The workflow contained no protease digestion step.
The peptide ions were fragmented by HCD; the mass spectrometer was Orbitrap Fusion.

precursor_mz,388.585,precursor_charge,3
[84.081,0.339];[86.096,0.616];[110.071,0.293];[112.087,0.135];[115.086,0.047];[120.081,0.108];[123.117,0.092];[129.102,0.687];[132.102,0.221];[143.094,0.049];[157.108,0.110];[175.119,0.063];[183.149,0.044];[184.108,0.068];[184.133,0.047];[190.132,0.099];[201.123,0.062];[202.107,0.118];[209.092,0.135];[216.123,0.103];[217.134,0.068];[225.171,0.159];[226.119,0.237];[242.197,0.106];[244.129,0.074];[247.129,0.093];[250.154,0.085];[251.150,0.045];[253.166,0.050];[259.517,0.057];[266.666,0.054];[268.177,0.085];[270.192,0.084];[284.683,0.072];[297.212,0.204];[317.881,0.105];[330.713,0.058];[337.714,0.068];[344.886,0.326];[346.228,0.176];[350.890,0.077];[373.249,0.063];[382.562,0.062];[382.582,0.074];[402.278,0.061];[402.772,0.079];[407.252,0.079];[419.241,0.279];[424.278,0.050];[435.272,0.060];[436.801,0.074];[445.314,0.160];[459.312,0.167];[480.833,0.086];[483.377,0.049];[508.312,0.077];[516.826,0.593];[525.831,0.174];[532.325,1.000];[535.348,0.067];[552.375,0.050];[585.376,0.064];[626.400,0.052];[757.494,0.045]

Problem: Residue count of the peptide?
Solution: 9 residues in total.

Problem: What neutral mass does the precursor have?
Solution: The m/z less the proton mass (1.00728), all multiplied by 3, is 1162.733 Da.

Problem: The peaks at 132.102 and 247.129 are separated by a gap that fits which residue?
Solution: The residue matching the gap of 115.027 is aspartate (D), residue mass 115.027.

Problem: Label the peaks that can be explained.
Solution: y1 (132.102) | y2 (247.129) | y6 (757.494) | b2 (270.192) | b3 (407.252) | b4 (535.348) | b4++ (268.177) | b5++ (346.228) | b6++ (402.772) | b7++ (459.312) | b8++ (516.826) | b2-NH3 (253.166) | b5-NH3++ (337.714) | b8-NH3++ (508.312) | a2 (242.197) | parent-H2O+++ (382.582) | imm K-NH3 (84.081) | imm L/I (86.096) | imm H (110.071) | imm R-NH3 (112.087)

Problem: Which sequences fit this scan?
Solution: {"RIHKRLIDL": "99%"}